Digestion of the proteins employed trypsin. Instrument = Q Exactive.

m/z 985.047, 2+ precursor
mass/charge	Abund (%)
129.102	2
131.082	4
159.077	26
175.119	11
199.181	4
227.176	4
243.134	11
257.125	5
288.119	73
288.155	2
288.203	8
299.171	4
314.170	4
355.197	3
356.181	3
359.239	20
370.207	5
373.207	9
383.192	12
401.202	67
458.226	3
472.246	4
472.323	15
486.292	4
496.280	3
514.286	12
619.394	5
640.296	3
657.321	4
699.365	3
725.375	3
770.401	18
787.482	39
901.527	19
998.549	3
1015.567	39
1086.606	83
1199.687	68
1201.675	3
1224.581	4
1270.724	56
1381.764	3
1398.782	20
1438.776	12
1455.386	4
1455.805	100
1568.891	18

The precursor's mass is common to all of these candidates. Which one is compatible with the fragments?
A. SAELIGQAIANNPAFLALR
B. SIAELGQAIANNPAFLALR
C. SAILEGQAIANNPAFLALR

(A)
The b and y ion matches total 20 for A, 18 for B and 17 for C.

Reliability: secure, 99%
Fragment ions: {"1455.805": "y14+", "1086.606": "y10+", "288.119": "b3+", "1199.687": "y11+", "401.202": "b4+", "1270.724": "y12+", "1015.567": "y9+", "787.482": "y7+", "159.077": "b2+", "1398.782": "y13+", "359.239": "y3+", "901.527": "y8+", "1568.891": "y15+", "770.401": "b8+", "472.323": "y4+", "1438.776": "y14-NH3+", "383.192": "b4-H2O+", "514.286": "b5+", "243.134": "internal-EL", "175.119": "y1+", "373.207": "a4+", "288.203": "y2+", "257.125": "internal-GQA", "370.207": "internal-IGQA", "619.394": "y5+", "486.292": "a5+", "299.171": "internal-IGQ", "131.082": "a2+", "314.170": "internal-AEL", "199.181": "internal-LI-CO", "227.176": "internal-LI", "1381.764": "y13-NH3+", "496.280": "b5-H2O+", "998.549": "y9-NH3+", "699.365": "b7+"}